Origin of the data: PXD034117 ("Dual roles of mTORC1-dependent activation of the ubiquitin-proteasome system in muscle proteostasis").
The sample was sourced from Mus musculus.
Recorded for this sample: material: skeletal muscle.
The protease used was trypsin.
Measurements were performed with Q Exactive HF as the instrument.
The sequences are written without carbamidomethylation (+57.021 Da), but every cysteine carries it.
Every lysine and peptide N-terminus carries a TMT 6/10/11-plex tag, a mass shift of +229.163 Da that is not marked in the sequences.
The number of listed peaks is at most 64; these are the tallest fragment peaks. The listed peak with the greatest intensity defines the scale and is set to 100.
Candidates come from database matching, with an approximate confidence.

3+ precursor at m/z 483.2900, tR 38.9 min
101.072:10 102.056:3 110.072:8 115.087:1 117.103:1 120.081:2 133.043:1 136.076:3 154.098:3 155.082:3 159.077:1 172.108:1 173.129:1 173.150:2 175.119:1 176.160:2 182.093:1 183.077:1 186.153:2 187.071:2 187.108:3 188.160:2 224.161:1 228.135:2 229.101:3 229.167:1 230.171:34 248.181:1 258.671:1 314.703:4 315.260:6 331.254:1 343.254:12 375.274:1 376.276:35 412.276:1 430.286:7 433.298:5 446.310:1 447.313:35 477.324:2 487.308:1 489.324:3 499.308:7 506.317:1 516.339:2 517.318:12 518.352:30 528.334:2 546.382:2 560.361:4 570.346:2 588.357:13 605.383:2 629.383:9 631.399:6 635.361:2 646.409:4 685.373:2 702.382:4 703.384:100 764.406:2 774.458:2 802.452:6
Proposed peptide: LSSADVQAAK
Confidence: firm
PTMs: only the fixed ones; Formula: C57[13C]8H112N14[15N]2O20; Share of listed intensity explained: 80%; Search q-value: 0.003; Neutral mass: 1446.848 Da; Residues whose order the peaks leave open: none
Assigned peaks: 101.072 imm. Q; 159.077 internal SA; 187.071 internal AD; 224.161 y(2)^2+; 228.135 internal VQ; 230.171 tag ion; 315.260 a(1); 343.254 b(1); 376.276 y(1); 412.276 b(2)-H2O; 430.286 b(2); 447.313 y(2); 489.324 a(3); 499.308 b(3)-H2O; 517.318 b(3); 518.352 y(3); 560.361 a(4); 570.346 b(4)-H2O; 588.357 b(4); 629.383 y(4)-NH3; 646.409 y(4); 685.373 b(5)-H2O; 703.384 b(5); 774.458 a(6); 802.452 b(6)